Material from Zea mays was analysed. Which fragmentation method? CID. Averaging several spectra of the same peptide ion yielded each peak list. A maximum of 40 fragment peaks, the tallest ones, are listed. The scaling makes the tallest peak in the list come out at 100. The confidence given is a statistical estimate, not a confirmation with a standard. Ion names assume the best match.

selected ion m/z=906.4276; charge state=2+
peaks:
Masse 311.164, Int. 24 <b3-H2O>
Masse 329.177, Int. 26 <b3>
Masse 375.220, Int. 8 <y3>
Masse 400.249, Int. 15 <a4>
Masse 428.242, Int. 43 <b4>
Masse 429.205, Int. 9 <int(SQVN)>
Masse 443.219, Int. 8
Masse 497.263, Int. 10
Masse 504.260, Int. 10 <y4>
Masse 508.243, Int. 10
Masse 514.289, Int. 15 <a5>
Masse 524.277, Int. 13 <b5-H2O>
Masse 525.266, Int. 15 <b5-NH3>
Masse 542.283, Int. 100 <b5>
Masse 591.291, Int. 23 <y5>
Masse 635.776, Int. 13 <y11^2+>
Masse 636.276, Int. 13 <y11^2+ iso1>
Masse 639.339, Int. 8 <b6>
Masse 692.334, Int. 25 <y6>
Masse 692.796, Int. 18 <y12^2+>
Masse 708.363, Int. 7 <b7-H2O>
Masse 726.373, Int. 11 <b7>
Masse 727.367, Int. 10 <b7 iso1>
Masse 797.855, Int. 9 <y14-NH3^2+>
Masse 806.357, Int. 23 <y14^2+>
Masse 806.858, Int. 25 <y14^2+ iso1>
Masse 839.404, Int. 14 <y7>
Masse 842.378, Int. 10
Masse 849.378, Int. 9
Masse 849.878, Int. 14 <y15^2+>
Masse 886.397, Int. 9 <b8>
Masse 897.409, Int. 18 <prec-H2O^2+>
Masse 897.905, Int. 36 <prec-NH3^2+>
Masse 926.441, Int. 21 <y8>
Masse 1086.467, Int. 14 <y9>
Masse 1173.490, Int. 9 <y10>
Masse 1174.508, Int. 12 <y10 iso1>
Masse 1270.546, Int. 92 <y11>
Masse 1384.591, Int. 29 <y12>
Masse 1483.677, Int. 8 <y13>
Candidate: LSQVNPSC[+57.0215]SFTSEEVK
Est. probability: 99%
Modifications: carbamidomethylation on C8
Chemical formula: C76H122N20O29S
Monoisotopic mass: 1810.8407 Da
Explained intensity: 94%
Bond coverage: 13 of 15
Stretches of unproven order: E14-K16